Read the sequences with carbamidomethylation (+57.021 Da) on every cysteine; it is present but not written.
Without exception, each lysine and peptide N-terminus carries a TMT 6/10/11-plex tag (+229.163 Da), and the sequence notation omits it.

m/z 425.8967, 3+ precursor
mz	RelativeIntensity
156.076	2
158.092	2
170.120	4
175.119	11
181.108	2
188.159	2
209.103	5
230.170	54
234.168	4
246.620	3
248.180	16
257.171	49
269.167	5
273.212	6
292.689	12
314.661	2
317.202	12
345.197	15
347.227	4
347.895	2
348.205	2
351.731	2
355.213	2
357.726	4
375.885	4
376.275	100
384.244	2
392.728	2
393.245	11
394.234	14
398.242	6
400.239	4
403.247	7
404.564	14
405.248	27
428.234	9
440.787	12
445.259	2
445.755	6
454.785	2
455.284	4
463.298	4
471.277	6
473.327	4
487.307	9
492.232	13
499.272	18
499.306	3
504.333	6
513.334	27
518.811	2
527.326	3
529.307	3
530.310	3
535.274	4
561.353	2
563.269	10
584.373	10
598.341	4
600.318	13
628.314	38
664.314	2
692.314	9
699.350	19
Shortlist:
1. DM[+15.9949]AEAHK (0.99)
PTMs: oxidation on M2; Formula: C48[13C]8H92N12[15N]2O17S; Calculated mass: 1274.6695 Da; Explained intensity: 64%; Cleavages seen: 6 of 6; From protein: 26S proteasome non-ATPase regulatory subunit 9 (PSMD9, O00233); Protein positions: 111-117; Protein's organism: Homo sapiens; Measured neutral mass: 1274.668 Da; Residues whose order the peaks leave open: none
Peaks accounted for: [(376.275, "y1"), (513.334, "y2"), (257.171, "y2(2+)"), (584.373, "y3"), (292.689, "y3(2+)"), (392.728, "y5(2+)"), (345.197, "b1"), (492.232, "b2"), (563.269, "b3"), (692.314, "b4"), (348.205, "y4-H2O(2+)"), (428.234, "b2-CH4SO"), (499.272, "b3-CH4SO"), (628.314, "b4-CH4SO"), (699.350, "b5-CH4SO"), (317.202, "a1"), (535.274, "a3"), (664.314, "a4"), (404.564, "p-CH4SO(3+)"), (181.108, "internal AH-CO"), (209.103, "internal AH"), (230.170, "whole tag")]

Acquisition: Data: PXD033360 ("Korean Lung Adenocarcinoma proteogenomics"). organism=Homo sapiens. Proteins were subjected to digestion with trypsin. Fragment spectra were generated by HCD and measured on Q Exactive.